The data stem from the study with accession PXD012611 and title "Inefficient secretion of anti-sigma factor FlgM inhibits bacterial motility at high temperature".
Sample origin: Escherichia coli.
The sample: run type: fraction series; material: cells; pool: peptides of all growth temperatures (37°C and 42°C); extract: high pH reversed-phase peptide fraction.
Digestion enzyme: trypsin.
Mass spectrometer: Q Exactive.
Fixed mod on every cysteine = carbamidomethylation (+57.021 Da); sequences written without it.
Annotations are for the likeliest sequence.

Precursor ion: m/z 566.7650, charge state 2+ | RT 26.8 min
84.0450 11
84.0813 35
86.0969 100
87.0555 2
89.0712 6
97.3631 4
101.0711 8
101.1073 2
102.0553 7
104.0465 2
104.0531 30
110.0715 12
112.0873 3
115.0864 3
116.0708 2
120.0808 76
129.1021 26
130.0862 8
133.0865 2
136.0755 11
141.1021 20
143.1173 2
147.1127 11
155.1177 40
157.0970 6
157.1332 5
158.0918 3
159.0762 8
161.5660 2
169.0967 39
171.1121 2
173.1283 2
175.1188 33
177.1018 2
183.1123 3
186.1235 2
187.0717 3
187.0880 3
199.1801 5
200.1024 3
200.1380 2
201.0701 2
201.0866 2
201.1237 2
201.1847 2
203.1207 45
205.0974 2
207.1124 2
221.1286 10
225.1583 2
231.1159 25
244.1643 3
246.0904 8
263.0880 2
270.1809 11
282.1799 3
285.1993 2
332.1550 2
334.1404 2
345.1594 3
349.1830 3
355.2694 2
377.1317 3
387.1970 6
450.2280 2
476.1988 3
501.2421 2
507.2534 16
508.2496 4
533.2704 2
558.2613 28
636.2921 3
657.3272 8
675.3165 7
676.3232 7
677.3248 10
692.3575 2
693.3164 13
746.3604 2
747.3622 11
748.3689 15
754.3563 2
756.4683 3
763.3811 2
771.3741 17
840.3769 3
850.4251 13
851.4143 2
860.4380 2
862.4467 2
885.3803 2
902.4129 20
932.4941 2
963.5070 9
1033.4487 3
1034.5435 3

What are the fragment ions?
{"175.1188": "y(1)", "387.1970": "y(3)", "501.2421": "y(4)", "558.2613": "y(5)", "657.3272": "y(6)", "771.3741": "y(7)", "902.4129": "y(8)", "1033.4487": "y(9)", "231.1159": "b(2)", "476.1988": "b(4)", "158.0918": "y(1)-NH3", "885.3803": "y(8)-NH3", "203.1207": "a(2)", "345.1594": "internal-MNV", "377.1317": "internal-MMN", "87.0555": "imm N", "104.0531": "imm M", "112.0873": "imm R-NH3"}

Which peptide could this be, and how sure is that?
VMMNVGNPDR
Est. probability: 99%

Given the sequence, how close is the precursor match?
Calc. m/z 566.7655, error -0.9 ppm.